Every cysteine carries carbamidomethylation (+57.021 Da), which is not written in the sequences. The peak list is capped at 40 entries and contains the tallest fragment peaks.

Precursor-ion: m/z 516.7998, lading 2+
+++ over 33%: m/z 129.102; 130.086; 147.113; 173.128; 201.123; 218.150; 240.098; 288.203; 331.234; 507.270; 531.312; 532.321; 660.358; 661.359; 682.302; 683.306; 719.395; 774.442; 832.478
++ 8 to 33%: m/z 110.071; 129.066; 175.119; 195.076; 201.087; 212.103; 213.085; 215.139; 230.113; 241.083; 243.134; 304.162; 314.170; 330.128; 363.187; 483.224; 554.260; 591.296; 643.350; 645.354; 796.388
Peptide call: SLLKDISEK
P(correct): 99%
Molecular formula: C45H81N11O16 | Mass error: -1.2 ppm | Share of listed intensity explained: 31% | Measured neutral mass: 1031.585 Da | Residues the ladder does not order: S1-L2, D5-I6, S7-E8
Fragment assignments: 129.102: y1-H2O | 130.086: y1-NH3 | 147.113: y1 | 173.128: a2 | 201.123: b2 | 363.187: y3 | 591.296: y5 | 719.395: y6 | 832.478: y7

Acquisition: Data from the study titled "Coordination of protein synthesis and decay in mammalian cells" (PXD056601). Derived from Mus musculus. Protease used: trypsin. The mass spectrometer used was Orbitrap Exploris 480, with HCD as the fragmentation method.